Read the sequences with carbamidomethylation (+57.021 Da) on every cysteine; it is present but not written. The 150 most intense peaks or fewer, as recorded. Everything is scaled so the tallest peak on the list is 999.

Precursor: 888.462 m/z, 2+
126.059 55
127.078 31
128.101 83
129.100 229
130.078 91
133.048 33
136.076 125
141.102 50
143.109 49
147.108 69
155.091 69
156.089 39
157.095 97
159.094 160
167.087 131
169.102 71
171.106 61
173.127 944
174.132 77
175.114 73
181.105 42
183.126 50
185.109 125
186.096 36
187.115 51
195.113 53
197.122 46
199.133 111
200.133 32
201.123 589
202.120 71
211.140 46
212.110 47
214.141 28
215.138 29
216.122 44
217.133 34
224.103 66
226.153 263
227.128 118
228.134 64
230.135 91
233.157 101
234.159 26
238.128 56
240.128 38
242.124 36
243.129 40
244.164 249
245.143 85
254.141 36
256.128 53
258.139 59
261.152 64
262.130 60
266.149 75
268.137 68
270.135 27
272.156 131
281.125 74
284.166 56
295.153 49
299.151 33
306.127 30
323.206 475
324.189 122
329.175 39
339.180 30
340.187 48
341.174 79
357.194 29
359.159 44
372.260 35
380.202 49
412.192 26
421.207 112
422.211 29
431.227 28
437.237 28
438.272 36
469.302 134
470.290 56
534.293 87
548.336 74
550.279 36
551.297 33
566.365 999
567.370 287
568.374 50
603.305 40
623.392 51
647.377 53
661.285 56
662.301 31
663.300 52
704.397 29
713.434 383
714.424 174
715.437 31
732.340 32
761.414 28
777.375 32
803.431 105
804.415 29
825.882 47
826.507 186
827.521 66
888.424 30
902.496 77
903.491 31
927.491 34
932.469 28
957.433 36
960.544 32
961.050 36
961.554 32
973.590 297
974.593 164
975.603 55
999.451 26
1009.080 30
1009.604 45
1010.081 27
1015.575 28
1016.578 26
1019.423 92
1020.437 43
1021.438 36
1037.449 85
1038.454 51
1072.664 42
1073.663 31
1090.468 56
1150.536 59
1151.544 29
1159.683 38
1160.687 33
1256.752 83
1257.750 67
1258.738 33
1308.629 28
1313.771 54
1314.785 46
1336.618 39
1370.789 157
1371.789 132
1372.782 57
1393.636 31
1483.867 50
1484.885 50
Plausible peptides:
* EFEGGPSVFLFPPKPK	very high
Chemical formula: C87H126N18O22
Calculated monoisotopic mass: 1774.9294 Da
Matched intensity: 33%
Cleavages seen: 11 of 15
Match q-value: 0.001
Fragment matches:
y2 244.164
y3 372.260
y5 566.365
y6 713.434
y7 826.507
y8 973.590
y9 1072.664
y10 1159.683
y11 1256.752
y12 1313.771
y13 1370.789
y2-H2O 226.153
PPK internal 323.206
PSVF internal 431.227
y5 iso1 567.370
y5 iso2 568.374
y8 iso1 974.593
y8 iso2 975.603
y9 iso1 1073.663
y10 iso1 1160.687
y11 iso1 1257.750
y12 iso1 1314.785
y13 iso1 1371.789
y13 iso2 1372.782

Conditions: The analysed material came from Mus musculus. The study asks why Kv1 potassium channels are downregulated in Lgi1 knock-out mice, a model of autosomal dominant lateral temporal lobe epilepsy. Kv1.2 complexes were immunoprecipitated from brains or hippocampi of wild type and Lgi1 knock-out juvenile mice in triplicate and analysed by mass spectrometry to compare the Kv1 interactome. The sample: extract: anti-Kv1.2 immunoprecipitate (CHAPS-solubilised). Protease for the digest: trypsin. These spectra were measured on Q Exactive.